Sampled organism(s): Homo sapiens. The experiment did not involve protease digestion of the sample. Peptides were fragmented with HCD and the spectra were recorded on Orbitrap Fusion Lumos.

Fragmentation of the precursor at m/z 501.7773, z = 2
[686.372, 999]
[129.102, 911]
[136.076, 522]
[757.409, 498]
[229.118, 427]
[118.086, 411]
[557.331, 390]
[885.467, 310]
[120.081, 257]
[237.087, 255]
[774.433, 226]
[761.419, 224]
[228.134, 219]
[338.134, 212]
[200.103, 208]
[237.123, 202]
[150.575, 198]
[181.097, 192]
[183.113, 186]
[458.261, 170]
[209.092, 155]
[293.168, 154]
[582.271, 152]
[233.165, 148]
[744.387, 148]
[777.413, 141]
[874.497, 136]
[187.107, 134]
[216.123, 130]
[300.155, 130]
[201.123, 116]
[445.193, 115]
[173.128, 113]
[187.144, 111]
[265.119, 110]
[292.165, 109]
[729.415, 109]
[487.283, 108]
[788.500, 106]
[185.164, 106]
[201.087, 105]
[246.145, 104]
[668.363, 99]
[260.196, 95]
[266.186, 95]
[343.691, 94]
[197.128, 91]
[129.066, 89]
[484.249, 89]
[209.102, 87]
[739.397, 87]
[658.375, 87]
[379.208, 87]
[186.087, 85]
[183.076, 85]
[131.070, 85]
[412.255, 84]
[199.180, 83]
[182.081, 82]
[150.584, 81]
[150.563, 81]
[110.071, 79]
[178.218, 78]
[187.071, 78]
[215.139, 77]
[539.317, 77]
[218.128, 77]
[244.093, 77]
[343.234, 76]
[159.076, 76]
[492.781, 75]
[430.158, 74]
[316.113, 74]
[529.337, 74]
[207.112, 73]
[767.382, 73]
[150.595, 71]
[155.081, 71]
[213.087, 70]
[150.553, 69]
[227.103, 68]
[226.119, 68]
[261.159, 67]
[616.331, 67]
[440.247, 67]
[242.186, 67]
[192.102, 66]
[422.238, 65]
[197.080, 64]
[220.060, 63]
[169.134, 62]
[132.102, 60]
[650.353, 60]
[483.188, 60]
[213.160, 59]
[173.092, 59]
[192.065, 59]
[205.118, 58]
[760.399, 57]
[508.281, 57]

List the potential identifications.
KLTDVEAQV
Reliability: high, 99%

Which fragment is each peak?
118.086 → y1
228.134 → y2-H2O
229.118 → y2-NH3
242.186 → b2
246.145 → y2
300.155 → y3-NH3
343.234 → b3
343.691 → b6++
379.208 → b7++
440.247 → b4-H2O
445.193 → internal TDVE
458.261 → b4
529.337 → a5
539.317 → b5-H2O
557.331 → b5
658.375 → a6
668.363 → b6-H2O
686.372 → b6
729.415 → a7
739.397 → b7-H2O
757.409 → b7
885.467 → b8

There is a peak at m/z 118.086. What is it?
That peak, m/z 118.086, is y1: the last residue (V), charge 1+.

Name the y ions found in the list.
y1 and y2.

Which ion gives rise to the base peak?
The annotation at m/z 686.372 is b6, which stands for the first 6 residues (KLTDVE), charge 1+.